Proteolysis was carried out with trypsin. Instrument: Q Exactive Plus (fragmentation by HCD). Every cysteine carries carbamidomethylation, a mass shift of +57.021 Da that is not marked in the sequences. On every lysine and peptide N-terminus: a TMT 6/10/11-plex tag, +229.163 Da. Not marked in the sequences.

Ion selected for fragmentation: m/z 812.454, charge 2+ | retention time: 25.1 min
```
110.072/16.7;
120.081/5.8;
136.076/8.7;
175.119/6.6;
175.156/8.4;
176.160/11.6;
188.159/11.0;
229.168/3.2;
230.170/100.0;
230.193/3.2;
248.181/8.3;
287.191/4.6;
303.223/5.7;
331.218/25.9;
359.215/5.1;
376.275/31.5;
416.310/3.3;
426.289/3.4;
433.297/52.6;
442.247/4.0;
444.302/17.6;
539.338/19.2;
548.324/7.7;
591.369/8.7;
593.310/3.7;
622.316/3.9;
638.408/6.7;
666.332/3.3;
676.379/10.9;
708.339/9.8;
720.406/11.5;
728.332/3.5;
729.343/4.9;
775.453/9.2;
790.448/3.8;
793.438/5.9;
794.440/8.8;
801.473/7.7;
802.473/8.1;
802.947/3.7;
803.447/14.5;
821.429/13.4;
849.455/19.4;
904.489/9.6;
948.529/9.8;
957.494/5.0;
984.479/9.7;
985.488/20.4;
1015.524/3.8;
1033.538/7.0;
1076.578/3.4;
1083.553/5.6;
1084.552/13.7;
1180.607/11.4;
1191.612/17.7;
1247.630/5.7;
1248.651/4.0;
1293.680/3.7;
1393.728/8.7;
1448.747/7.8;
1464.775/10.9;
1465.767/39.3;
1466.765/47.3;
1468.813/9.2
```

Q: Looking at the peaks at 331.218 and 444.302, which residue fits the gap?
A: Subtraction gives 113.084, which matches the residue mass of leucine or isoleucine (L/I) (113.084).

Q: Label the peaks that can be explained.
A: 376.275 is y1+, 433.297 is y2+, 548.324 is y3+, 676.379 is y4+, 775.453 is y5+, 904.489 is y6+, 1033.538 is y7+, 1180.607 is y8+, 1293.680 is y9+, 331.218 is b1+, 444.302 is b2+, 591.369 is b3+, 720.406 is b4+, 849.455 is b5+, 948.529 is b6+, 1076.578 is b7+, 1191.612 is b8+, 1248.651 is b9+, 1015.524 is y7-H2O+, 426.289 is b2-H2O+, 303.223 is a1+, 416.310 is a2+, 803.447 is parent-H2O++, 120.081 is F immonium, 230.170 is tag ion

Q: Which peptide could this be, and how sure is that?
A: TIFEEVQDGK [near certain]

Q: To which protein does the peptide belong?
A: Keratin, type I cytoskeletal 14 (KRT17, A0A8V0ZTH6), residues 525 to 534.

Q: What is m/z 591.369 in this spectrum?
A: You are looking at b3+ at m/z 591.369, which corresponds to the first 3 residues (TIF), charge 1+.